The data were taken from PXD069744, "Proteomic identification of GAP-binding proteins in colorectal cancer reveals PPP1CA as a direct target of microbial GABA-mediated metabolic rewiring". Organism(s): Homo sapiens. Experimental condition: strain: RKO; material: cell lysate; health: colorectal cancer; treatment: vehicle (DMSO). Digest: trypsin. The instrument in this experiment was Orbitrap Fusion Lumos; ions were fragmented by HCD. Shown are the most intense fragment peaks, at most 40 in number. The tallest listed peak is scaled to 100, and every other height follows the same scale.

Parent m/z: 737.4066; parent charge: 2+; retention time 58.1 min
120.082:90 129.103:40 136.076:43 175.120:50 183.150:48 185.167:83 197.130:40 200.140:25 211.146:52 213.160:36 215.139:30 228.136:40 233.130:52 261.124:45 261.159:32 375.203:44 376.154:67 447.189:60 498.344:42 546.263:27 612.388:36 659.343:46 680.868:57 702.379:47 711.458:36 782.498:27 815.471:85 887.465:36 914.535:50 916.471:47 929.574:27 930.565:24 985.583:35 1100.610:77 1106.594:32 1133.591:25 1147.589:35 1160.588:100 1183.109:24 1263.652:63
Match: IPYN[Deamidated]AVLDLVNNK - 99%
Mods: deamidation on N4
Elemental formula: C67H108N16O21
Calculated mass: 1472.7875 Da
Precursor mass error: +7.6 ppm
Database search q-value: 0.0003
Protein: Sulfhydryl oxidase 2 (QSOX2, Q6ZRP7)
Protein positions: 389-401
Protein's organism: Homo sapiens
Precursor neutral mass: 1472.799 Da
Stretches of unproven order: L9-V10, N12-K13
What each peak is: y(1)-H2O (129.10); Imm-Y (136.08); a(2) (183.15); b(2) (211.15); y(2) (261.16); y(3) (375.20); PYN[Deamidated] internal (376.15); PYN[Deamidated]A internal (447.19); PYN[Deamidated]AV internal (546.26); b(6) (659.34); y(12)^2 (680.87); y(6) (702.38); y(7) (815.47); b(8) (887.47); y(8) (914.54); y(9) (985.58); y(10) (1100.61); y(11) (1263.65)